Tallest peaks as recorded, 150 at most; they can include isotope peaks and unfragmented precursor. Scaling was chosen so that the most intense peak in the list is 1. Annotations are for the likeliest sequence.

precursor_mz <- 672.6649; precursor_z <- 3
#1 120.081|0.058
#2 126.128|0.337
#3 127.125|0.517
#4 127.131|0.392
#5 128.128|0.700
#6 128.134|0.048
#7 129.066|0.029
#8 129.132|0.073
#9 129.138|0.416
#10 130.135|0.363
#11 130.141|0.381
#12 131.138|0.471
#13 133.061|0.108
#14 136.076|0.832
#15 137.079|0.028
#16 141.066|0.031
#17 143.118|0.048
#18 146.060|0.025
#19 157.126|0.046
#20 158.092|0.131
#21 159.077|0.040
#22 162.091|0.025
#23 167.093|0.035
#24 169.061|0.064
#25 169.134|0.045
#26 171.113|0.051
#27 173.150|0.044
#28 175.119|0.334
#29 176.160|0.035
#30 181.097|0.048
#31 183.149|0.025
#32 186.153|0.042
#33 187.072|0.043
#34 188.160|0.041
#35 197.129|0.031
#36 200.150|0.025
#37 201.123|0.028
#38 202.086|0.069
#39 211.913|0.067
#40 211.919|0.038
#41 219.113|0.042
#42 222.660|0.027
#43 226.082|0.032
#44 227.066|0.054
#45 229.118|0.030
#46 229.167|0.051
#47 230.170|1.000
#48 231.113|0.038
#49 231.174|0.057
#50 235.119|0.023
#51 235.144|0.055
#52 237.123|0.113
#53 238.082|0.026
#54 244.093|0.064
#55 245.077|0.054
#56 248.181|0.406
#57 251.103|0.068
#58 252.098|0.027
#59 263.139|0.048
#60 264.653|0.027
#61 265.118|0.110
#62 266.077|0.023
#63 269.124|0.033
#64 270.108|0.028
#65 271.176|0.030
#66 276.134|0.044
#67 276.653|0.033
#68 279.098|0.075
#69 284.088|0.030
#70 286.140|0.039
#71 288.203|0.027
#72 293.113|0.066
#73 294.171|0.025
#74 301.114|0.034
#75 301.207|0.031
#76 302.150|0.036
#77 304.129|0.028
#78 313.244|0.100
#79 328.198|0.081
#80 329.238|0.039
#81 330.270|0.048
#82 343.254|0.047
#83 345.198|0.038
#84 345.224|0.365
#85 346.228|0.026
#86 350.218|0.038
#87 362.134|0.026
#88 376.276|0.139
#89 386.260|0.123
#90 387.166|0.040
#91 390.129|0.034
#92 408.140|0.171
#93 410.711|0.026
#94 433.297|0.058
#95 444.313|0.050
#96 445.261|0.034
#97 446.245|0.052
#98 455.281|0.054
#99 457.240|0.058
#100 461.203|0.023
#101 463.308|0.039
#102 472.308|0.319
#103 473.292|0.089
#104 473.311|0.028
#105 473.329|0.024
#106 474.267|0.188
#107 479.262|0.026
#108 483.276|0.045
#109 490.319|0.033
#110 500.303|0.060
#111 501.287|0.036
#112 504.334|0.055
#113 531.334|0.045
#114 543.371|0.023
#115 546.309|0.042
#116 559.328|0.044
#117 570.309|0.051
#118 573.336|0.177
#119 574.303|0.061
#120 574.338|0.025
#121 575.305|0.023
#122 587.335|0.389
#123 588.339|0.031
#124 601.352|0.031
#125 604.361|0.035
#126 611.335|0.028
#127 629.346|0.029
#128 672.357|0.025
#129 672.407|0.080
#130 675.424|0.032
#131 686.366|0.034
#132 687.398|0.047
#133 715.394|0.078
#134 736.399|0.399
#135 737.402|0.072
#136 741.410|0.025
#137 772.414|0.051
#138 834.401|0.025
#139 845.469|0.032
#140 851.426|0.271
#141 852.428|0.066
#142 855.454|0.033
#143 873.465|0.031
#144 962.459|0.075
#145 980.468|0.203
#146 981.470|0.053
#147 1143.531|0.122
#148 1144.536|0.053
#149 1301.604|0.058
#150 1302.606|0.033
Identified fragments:
- y1, 175.119
- y2, 288.203
- y3, 345.224
- y4, 474.267
- y5, 573.336
- y6, 736.399
- y7, 851.426
- y8, 980.468
- y9, 1143.531
- y11, 1301.604
- b2, 472.308
- b3, 587.335
- b3++, 294.171
- b4, 715.394
- b5, 772.414
- b6, 873.465
- y1-NH3, 158.092
- y2-NH3, 271.176
- y3-NH3, 328.198
- y4-NH3, 457.240
- y7-NH3, 834.401
- y8-H2O, 962.459
- b2-NH3, 455.281
- b3-NH3, 570.309
- b6-H2O, 855.454
- a2, 444.313
- a4, 687.398
- a6, 845.469
- int(GT-H2O), 141.066
- int(GL-CO), 143.118
- int(GT), 159.077
- int(EG-H2O), 169.061
- int(GL), 171.113
- int(EG), 187.072
- int(VE-CO), 201.123
- int(ED-H2O), 227.066
- int(VE), 229.118
- int(YV-CO), 235.144
- int(TY-CO), 237.123
- int(DQ), 244.093
- int(ED), 245.077
- int(DY-CO), 251.103
- int(YV), 263.139
- int(TY), 265.118
- int(DY), 279.098
- int(VEG), 286.140
- int(YE), 293.113
- int(DQG), 301.114
- int(YED-H2O), 390.129
- int(YED), 408.140
- int(K[TMT6plex]D), 473.292
- int(K[TMT6plex]DQ), 601.352
- imm. Y, 136.076
- intact tag, 230.170
- reporter ion, 126.128
- reporter ion, 127.125
- reporter ion, 127.131
- reporter ion, 128.128
- reporter ion, 128.134
- reporter ion, 129.132
- reporter ion, 129.138
- reporter ion, 130.135
- reporter ion, 130.141
- reporter ion, 131.138
- imm. Y M+1, 137.079
- intact tag M+1, 231.174
- y3 M+1, 346.228
- b2 M+1, 473.311
- y5 M+1, 574.338
- b3 M+1, 588.339
- y6 M+1, 737.402
- y7 M+1, 852.428
- y8 M+1, 981.470
- y9 M+1, 1144.536
- y11 M+1, 1302.606
Putative peptide: NK[TMT6plex]DQGTYEDYVEGLR (confident)
Calculated monoisotopic mass: 2014.9799 Da | Bond coverage: 13 of 14 | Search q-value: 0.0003 | Source protein: Myosin light polypeptide 6 (Myl6, Q60605) | Protein's organism: Mus musculus | Measured neutral mass: 2014.973 Da | Order not shown by the fragments: N1-K2

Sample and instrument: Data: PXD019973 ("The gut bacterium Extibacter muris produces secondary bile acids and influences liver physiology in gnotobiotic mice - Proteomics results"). Sample: Mus musculus. Conditions of this sample: material: liver. Enzyme used for proteolysis: trypsin. The spectra were recorded on Q Exactive HF.